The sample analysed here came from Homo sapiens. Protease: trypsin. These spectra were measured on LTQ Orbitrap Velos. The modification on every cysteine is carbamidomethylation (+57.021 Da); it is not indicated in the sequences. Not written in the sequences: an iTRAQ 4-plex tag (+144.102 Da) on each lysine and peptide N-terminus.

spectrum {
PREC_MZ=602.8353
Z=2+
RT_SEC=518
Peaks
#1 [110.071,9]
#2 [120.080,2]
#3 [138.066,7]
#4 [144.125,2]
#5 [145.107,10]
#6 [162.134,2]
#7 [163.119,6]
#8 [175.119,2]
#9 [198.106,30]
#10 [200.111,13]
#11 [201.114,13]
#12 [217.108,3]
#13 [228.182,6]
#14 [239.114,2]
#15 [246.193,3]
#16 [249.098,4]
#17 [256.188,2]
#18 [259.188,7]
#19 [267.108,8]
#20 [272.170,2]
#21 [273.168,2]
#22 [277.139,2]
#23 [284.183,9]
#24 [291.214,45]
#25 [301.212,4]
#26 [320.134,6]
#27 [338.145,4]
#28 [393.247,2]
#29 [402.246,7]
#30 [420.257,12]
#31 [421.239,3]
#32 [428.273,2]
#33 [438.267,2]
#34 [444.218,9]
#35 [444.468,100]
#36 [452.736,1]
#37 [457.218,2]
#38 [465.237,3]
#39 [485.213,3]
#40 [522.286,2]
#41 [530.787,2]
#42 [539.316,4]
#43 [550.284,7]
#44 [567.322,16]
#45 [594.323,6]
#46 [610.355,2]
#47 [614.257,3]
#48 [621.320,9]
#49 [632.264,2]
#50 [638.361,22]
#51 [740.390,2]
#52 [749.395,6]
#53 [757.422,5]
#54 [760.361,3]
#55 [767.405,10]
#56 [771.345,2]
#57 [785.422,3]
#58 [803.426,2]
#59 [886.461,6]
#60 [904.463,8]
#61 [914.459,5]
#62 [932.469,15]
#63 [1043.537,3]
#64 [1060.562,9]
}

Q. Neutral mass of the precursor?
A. Using (m/z − 1.00728) × 2, the mass is 1203.656 Da.

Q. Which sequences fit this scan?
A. RHEAFEK 99%

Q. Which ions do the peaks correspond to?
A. y1 291.214 | y2 420.257 | y5 767.405 | cleaved tag 145.107 | immonium H 110.071 | y6-NH3 2+ 444.218 | b4-NH3 621.320 | y6 904.463 | b3-NH3 550.284 | y2-H2O 402.246 | y6-H2O 886.461 | y5-H2O 749.395 | p-NH3 2+ 594.323 | HEA-H2O internal 320.134 | a5 757.422 | b6 914.459 | HEA internal 338.145 | b1 301.212 | a3 539.316 | b2-NH3 421.239 | HEAF internal 485.213 | b5 785.422 | immonium F 120.080 | b2 438.267 | y6 2+ 452.736

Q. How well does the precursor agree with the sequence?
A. Error in ppm: -3.6 (calculated m/z 602.8375).

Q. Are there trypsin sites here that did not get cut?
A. Uncut after R1; total 1.

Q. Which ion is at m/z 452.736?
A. The peak at m/z 452.736 belongs to y6 2+, i.e. the last 6 residues (HEAFEK), charge 2+.

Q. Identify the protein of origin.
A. Spectrin beta chain, erythrocytic (SPTB, P11277), residues 2050 to 2056; number of other genes with the same peptide: 1.